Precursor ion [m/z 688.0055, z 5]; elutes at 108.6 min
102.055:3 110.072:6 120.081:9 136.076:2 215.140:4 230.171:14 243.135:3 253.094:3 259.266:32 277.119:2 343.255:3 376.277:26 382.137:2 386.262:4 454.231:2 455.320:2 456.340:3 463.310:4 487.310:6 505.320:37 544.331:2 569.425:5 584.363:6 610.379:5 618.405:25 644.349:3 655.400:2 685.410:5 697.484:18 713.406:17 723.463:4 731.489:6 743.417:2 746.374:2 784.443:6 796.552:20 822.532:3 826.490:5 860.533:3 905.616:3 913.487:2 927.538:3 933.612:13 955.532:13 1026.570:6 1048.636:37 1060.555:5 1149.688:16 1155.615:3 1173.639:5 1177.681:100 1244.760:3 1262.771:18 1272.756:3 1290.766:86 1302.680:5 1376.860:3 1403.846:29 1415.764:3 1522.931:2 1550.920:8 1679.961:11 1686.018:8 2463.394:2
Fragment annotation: 102.055 imm E, 110.072 imm H, 120.081 imm F, 215.140 int. EL-CO, 230.171 whole tag, 243.135 int. EL, 253.094 int. HD, 277.119 int. FE, 343.255 b(1), 376.277 y(1), 382.137 int. HDE, 455.320 int. PK(tmt), 456.340 b(2), 487.310 y(6)++, 505.320 y(2), 569.425 b(3), 584.363 int. PK(tmt)E, 618.405 y(3), 655.400 int. EAPK(tmt), 697.484 b(4), 713.406 int. PK(tmt)EE, 731.489 y(4), 796.552 b(5), 826.490 int. PK(tmt)EEI, 860.533 y(5), 905.616 a(6), 933.612 b(6), 955.532 int. PK(tmt)EEIE, 1048.636 b(7), 1149.688 a(8), 1177.681 b(8), 1262.771 a(9), 1272.756 b(9)-H2O, 1290.766 b(9), 1403.846 b(10), 1522.931 a(11), 1550.920 b(11), 1679.961 b(12), 1686.018 y(10), 2463.394 b(17)
What it could be:
- (tmt)-LLLQVHDELIFEAPK(tmt)EEIEILEK(tmt), confident
Modifications: a TMT 6/10/11-plex tag on the N-terminus, a TMT 6/10/11-plex tag on K15 and a TMT 6/10/11-plex tag on K23; Elemental formula: C151[13C]12H266N31[15N]3O45; Monoisotopic mass: 3434.9885 Da; Precursor error: +0.8 ppm; Share of listed intensity explained: 84%; Bond coverage: 19 of 22; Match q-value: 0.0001; Order taken from the database: P14-E17

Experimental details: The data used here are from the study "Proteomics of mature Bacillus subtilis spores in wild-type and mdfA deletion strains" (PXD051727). The sample is from Bacillus subtilis PY79. Sample conditions: strain: PY79; material: mature spores; extract: high pH reversed-phase peptide fraction; fraction: 4. Digestion: trypsin. MS/MS acquired on Orbitrap Fusion.